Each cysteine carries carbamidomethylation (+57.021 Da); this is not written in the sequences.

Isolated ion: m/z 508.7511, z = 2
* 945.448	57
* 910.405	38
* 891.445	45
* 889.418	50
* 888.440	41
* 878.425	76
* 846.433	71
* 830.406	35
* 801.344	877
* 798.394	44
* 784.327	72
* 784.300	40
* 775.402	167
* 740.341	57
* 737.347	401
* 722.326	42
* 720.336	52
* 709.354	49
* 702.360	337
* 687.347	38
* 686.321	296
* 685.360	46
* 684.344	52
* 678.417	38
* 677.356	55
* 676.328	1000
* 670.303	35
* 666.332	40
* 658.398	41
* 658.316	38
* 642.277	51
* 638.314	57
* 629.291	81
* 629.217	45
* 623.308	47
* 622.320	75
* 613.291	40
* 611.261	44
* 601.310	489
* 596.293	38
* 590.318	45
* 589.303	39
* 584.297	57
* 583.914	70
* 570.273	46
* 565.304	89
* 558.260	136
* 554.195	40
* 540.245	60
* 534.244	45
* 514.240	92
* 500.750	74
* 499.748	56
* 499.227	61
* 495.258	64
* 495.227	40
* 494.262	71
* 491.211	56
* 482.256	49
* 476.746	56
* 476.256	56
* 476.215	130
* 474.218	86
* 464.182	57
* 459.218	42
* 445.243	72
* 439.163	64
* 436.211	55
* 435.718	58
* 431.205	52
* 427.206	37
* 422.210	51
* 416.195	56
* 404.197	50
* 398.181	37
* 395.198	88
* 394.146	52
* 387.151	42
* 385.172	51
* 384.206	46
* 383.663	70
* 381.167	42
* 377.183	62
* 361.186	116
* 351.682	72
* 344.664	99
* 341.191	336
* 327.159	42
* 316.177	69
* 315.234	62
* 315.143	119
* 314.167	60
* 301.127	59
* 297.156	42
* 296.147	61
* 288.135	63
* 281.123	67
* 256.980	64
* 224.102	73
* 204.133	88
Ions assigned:
  204.133 y2+
  341.191 y3+
  601.310 y5+
  702.360 y6+
  351.682 y6++
  888.440 y7+
  945.448 y8+
  315.143 b3+
  416.195 b4+
  684.344 y6-H2O+
  435.718 y7-H2O++
  436.211 y7-NH3++
  398.181 b4-H2O+
  495.227 b5-H2O+
  499.748 precursor-H2O++
  499.227 internal TPYH
Putative peptide: AGWTPYHGK
Conf.: almost certain
Monoisotopic mass: 1015.4876 Da
Explained intensity: 21%
Protein: PyrC-1, dihydroorotase, multifunctional complex type protein (pyrC-1, Q57E74)
Location: 396-404
Order not shown by the fragments: P5-Y6, G8-K9
Apparently also in the isolation window: DVDGAYM[Oxidation]TK, 2+, precursor 508.22. Ions: b4+ 387.151, y3+ 395.198, y4+ 558.260, y6+ 686.321, y7+ 801.344

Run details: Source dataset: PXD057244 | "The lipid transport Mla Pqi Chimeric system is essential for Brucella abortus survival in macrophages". The sample analysed here came from Brucella abortus. Recorded for this sample: material: cell lysate; extract: Strep-tag affinity pull-down of MpcA (MagStrep XT beads). Enzymatic digestion was performed using trypsin. Which instrument? timsTOF Pro.